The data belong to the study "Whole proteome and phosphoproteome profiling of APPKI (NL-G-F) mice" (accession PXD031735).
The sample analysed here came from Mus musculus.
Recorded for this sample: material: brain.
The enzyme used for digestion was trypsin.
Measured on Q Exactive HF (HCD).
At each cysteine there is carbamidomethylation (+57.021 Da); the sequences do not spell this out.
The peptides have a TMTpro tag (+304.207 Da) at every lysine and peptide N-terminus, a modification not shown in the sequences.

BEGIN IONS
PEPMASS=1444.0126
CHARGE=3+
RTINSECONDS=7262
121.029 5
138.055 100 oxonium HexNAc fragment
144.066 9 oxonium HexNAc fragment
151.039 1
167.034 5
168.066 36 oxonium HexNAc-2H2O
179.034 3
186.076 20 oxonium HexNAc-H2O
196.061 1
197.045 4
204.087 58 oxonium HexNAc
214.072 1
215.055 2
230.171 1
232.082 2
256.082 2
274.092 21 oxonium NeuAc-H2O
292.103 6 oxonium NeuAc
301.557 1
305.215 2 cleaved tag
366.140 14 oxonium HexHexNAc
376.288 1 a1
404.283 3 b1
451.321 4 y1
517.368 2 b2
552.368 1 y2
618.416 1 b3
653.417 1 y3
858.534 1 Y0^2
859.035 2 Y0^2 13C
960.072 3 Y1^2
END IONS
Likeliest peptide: VLTLANFTTK plus an N-glycan near 2612 Da; its composition is open, taking the precursor as the M+2 isotope peak [strong, 90%]